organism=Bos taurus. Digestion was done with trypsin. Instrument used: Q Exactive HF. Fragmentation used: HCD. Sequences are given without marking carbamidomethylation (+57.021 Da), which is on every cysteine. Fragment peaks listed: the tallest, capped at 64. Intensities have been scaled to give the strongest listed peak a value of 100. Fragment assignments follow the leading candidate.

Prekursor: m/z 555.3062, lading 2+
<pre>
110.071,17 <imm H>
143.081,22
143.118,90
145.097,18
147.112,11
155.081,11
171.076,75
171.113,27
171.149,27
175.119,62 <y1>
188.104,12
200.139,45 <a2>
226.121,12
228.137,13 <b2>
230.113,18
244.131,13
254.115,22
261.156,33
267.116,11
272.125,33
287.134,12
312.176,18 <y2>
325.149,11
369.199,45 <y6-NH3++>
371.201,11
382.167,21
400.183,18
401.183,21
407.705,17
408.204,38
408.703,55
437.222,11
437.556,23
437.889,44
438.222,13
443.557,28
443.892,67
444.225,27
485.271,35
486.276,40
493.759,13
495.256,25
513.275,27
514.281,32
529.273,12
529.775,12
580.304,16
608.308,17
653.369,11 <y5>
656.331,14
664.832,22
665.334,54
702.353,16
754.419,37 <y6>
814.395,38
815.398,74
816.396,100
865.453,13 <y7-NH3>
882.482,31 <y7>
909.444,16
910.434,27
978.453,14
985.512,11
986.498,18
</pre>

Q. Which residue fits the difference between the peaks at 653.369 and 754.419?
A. The observed gap, 101.050, agrees with the residue mass of threonine (T), 101.048.

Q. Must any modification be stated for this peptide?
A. Nope.

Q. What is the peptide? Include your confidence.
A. NLQTEVIHR
Est. probability: 99%